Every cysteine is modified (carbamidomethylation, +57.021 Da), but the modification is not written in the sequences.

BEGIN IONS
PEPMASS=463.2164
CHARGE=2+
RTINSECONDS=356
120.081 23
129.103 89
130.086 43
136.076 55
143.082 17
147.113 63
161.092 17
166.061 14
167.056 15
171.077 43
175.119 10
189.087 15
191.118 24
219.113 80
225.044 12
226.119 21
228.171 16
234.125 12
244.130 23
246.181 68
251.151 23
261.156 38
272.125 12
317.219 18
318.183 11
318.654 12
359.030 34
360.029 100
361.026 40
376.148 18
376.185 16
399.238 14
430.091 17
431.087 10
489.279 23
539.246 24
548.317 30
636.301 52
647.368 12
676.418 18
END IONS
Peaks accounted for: 129.103 = y1-H2O | 130.086 = y1-NH3 | 136.076 = imm Y | 147.113 = y1 | 161.092 = a2 | 171.077 = b2-H2O | 189.087 = b2 | 244.130 = y2-NH3 | 261.156 = y2 | 272.125 = b3-H2O | 318.654 = y5++ | 376.185 = y3 | 539.246 = y4 | 636.301 = y5
Possible identities:
  STTPYDNK	near certain, 99%
Mods: none
Mass error: -0.7 ppm
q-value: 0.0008
Precursor neutral mass: 924.418 Da
Order taken from the database: S1-T2

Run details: Recorded for this sample: organism: Clostridium kluyveri-dominated enrichment culture; material: cell pellet; medium: mineral medium. Digestion was done with trypsin. Instrument and fragmentation method: Q Exactive, HCD.